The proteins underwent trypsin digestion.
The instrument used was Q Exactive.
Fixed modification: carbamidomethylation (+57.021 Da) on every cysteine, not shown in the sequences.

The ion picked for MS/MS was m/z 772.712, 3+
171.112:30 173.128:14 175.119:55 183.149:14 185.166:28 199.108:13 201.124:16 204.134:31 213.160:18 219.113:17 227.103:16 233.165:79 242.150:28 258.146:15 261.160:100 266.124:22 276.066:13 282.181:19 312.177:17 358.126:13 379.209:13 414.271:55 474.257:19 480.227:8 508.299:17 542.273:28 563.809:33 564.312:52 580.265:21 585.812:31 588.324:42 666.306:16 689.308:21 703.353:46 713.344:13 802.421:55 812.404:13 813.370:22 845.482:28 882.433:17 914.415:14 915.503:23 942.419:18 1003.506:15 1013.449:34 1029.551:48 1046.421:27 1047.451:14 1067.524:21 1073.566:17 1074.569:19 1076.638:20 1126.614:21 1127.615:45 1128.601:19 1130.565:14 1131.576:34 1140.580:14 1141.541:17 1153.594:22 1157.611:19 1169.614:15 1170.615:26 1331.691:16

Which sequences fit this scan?
HQLYM[Oxidation]QDNLQNLVDYIHR
Confidence in the match: firm, 99%

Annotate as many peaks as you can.
175.119 → y1
266.124 → b2
312.177 → y2
379.209 → b3
542.273 → b4
580.265 → b9^2+
588.324 → y4
689.308 → b5
703.353 → y5
802.421 → y6
915.503 → y7
1029.551 → y8
1140.580 → y9-NH3
1157.611 → y9
Likely also present: DCEQAEFWMSSR, charge 2, m/z 773.31; its peaks: b2 276.066, y4 480.227, y5 666.306, y6 813.370, y7 942.419, y8 1013.449